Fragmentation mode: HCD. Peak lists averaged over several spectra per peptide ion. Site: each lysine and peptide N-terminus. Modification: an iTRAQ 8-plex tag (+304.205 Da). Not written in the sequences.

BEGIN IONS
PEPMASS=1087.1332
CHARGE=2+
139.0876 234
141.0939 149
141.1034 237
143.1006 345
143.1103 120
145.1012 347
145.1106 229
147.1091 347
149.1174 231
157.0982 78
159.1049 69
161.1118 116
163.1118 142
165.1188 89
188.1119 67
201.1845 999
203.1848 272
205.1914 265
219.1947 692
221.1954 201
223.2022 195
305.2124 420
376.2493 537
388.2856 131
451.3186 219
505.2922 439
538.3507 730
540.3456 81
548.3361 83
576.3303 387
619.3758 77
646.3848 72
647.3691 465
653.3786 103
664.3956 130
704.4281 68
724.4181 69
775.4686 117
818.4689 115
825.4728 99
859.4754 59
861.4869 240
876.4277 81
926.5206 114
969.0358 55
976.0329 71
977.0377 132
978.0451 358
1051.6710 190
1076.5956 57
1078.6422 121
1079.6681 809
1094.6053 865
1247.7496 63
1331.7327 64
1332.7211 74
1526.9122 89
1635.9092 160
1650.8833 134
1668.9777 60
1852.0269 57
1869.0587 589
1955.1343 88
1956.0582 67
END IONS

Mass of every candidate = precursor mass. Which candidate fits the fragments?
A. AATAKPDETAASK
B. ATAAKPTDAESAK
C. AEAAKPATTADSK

(C)
b and y ions matched: 8 for A, 5 for B and 17 for C.

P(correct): 99%
Peak identities: y8 = 1094.6053; b5 = 1079.6681; y2 = 538.3507; b1 = 376.2493; b4 = 647.3691; b2 = 505.2922; cleaved tag = 305.2124; b3 = 576.3303; y1 = 451.3186; a5 = 1051.6710; b11 = 1635.9092; precursor-17^2 = 1078.6422; b11^2 = 818.4689; y6 = 926.5206; y3 = 653.3786; y5 = 825.4728; y9 = 1526.9122; a3 = 548.3361; a4 = 619.3758; y4 = 724.4181; int(EAAK) = 704.4281; b7 = 1247.7496; y11 = 1668.9777; y8-18 = 1076.5956